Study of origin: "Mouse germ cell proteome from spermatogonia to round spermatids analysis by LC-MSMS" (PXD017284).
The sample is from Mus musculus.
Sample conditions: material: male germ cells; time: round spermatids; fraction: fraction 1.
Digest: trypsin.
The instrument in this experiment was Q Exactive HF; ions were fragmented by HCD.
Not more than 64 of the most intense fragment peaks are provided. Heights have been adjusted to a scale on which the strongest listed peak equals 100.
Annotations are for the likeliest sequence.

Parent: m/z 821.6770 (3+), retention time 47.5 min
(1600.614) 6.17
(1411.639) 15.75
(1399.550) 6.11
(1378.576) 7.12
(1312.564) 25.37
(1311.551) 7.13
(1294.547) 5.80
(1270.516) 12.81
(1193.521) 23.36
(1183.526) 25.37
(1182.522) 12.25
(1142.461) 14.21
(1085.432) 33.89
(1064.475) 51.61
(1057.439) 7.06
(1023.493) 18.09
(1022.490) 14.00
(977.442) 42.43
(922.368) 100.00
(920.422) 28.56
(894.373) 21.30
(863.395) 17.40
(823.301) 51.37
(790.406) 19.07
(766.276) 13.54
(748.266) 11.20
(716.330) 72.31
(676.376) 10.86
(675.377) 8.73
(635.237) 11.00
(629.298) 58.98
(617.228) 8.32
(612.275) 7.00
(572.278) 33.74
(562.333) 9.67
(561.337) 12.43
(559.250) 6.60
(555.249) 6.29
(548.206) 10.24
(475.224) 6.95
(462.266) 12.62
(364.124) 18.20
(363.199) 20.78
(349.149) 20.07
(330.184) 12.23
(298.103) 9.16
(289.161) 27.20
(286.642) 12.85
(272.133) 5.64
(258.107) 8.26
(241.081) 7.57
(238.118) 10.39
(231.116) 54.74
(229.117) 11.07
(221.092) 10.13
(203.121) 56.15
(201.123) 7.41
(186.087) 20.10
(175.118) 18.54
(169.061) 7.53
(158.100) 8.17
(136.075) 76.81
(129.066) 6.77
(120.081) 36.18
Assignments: 175.12 [y1]; 289.16 [y2]; 475.22 [y4]; 238.12 [y4^2+]; 572.28 [y5]; 286.64 [y5^2+]; 629.30 [y6]; 716.33 [y7]; 863.40 [y8]; 920.42 [y9]; 977.44 [y10]; 1064.48 [y11]; 1193.52 [y12]; 1378.58 [y14]; 364.12 [b3]; 548.21 [b5]; 635.24 [b6]; 766.28 [b7]; 823.30 [b8]; 922.37 [b9]; 1085.43 [b10]; 1142.46 [b11]; 1270.52 [b12]; 1399.55 [b13]; 1600.61 [b16]; 272.13 [y2-NH3]; 555.25 [y5-NH3]; 612.28 [y6-NH3]; 617.23 [b6-H2O]; 748.27 [b7-H2O]; 894.37 [a9]; 1057.44 [a10]; 186.09 [internal GQ]; 221.09 [internal YG]; 258.11 [internal QE]; 349.15 [internal YGQ]; 559.25 [internal PSSMGV]; 120.08 [imm F]; 136.08 [imm Y]
ID: [-17.0265]-QDHPSSMGVYGQESGGFSGPGENR
Confidence: 0.99
Modifications: cyclisation to pyroglutamate on the N-terminus | Calculated monoisotopic mass: 2462.0193 Da | Precursor mass error: -4.1 ppm | Matched intensity: 70% | Bond coverage: 19 of 23 | Protein: RNA-binding protein EWS (Ewsr1, Q61545) | Position in protein: 269-292 | Protein's organism: Mus musculus | Neutral mass: 2462.009 Da | Stretches of unproven order: Q1-H3, P4-S5, G21-E22